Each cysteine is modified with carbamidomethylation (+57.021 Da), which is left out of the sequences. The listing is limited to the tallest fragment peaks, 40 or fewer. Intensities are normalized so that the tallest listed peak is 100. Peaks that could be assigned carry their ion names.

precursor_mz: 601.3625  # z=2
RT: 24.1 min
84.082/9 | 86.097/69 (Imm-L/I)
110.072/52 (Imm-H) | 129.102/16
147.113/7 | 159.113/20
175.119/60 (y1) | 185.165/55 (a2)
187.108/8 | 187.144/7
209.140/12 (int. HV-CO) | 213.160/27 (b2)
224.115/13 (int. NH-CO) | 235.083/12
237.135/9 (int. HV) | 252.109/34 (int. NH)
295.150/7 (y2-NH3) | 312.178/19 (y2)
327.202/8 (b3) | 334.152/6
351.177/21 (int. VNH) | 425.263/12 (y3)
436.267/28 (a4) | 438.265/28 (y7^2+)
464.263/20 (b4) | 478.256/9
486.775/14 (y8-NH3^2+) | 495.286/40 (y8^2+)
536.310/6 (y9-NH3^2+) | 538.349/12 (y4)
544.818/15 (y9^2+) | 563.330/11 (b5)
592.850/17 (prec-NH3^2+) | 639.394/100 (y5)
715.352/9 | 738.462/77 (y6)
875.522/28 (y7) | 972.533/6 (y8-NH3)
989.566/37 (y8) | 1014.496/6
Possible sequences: {"IVNHVTLIHR": "99%"}
Explained intensity: 88%
Source protein: Thioredoxin reductase (trxB, Q1DAY1)
Observed mass: 1200.710 Da
Order not fixed by the main ion series: none

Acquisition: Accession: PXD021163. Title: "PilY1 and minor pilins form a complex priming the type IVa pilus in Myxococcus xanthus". The sample comes from Myxococcus xanthus DK 1622. Conditions of this sample: strain: DK1622 derivative. Proteins were proteolysed with trypsin. Spectra were acquired on Q Exactive.